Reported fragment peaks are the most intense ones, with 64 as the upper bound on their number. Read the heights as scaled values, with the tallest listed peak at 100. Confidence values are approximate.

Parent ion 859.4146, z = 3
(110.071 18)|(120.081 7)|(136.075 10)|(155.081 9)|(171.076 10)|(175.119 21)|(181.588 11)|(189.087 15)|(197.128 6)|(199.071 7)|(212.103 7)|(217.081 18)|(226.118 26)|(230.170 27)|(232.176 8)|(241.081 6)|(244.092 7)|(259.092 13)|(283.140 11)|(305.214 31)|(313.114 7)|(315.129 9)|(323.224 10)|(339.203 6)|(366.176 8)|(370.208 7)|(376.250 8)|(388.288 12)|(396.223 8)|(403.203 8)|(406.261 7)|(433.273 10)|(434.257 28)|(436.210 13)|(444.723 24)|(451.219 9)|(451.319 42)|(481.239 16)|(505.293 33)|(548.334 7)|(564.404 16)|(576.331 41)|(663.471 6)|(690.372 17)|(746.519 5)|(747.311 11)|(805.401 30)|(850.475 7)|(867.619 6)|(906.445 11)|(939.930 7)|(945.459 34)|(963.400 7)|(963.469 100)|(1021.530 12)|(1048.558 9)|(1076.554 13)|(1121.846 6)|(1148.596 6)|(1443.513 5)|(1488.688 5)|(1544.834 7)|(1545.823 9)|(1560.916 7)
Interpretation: (+304.21)-EAANDTGLASAQDAPTGPQLSEE
Assignment confidence: fairly confident, 90%
Mods: a TMTpro tag on the N-terminus; Molecular formula: C100[13C]7H171N27[15N]2O44; Calculated monoisotopic mass: 2575.2210 Da; Intensity explained: 46%; Cleavages seen: 8 of 22; Precursor neutral mass: 2575.222 Da
Fragment matches: y2-H2O+ at 259.092, int(GPQ) at 283.140, intact tag at 305.214, int(AQD) at 315.129, int(PQL) at 339.203, int(GPQL) at 396.223, a1+ at 406.261, b1+ at 434.257, int(PTGPQ) at 481.239, b2+ at 505.293, a3+ at 548.334, b3+ at 576.331, b4+ at 690.372, b5+ at 805.401, b6+ at 906.445, b7-H2O+ at 945.459, b7+ at 963.469, a8+ at 1048.558, b8+ at 1076.554

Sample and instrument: The sample originates from Mus musculus. Sample conditions: material: chondrocytes; extract: total protein (unenriched); fraction: 05. Peptides were produced with trypsin as the protease. Acquired on Orbitrap Fusion Lumos.